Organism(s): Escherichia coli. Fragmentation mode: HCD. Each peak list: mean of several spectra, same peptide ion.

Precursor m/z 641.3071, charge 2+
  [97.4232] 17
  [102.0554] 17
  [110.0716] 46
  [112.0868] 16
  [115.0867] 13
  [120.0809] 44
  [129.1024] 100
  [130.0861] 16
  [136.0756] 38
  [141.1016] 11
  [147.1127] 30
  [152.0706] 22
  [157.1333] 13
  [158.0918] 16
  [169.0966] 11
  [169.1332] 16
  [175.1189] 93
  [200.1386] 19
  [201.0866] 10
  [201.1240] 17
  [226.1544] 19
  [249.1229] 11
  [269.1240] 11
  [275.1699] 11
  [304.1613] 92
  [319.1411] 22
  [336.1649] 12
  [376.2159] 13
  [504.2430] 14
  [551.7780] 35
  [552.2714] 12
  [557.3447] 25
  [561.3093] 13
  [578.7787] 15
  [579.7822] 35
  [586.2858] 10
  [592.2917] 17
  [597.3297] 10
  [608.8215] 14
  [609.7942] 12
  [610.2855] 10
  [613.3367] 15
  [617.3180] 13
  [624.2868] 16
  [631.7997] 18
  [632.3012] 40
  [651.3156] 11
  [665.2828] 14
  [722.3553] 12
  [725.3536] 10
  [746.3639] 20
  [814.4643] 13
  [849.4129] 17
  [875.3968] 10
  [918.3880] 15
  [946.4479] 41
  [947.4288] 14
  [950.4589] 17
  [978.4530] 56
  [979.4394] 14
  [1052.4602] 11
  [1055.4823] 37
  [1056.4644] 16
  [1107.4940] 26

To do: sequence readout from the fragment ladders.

Neutral mass 1280.600 Da (precursor m/z 641.3071, 2+).

From a start of water plus a proton (19.018), the y ions read from the C-terminal end:
y1 175.1189: +156.1011 = R
y2 304.1613: +129.0424 = E
y4 504.2430: +200.0817 = a gap consistent with A + E, or C + P
y5 617.3180: +113.0750 = L/I
y6 746.3639: +129.0459 = E
y7 875.3968: +129.0329 = E
y8 946.4479: +71.0511 = A
What is left from the last y ion to MH+: 335.16 = a gap, not read here

The b ladder begins at 1.007 (a proton) and is read from the N-terminus:
b? 336.1649: +335.1576 = a gap, not read here
b? 665.2828: +329.1179 = a gap, not read here
b? 849.4129: +184.1301 = a gap consistent with A + L/I
b? 978.4530: +129.0401 = E
b? 1107.4940: +129.0410 = E
The gap from the last b ion to the whole peptide (MH+, less water) is 156.10, which corresponds to R

b 849.4129 plus y 504.2430 differs from the neutral mass plus two protons by 71.04 = A

That gives {335.1576}AEELAEER; these steps do not settle the rest. L is written for L/I.

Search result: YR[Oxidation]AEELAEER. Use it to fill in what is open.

YR[Oxidation] accounts for the 335.1576 gap (calc. 335.159).
The whole peptide comes to 1280.600 Da, against 1280.600 measured.

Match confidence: almost certain
Peak labels:
imm E: 102.0554
imm R-NH3: 112.0868
imm Y: 136.0756
y1-NH3: 158.0918
y1: 175.1189
y2: 304.1613
b2-NH3: 319.1411
b2: 336.1649
y4: 504.2430
y5: 617.3180
parent-H2O 2+: 632.3012
b5: 665.2828
y6: 746.3639
b7: 849.4129
y7: 875.3968
y8: 946.4479
a8: 950.4589
b8: 978.4530
b9: 1107.4940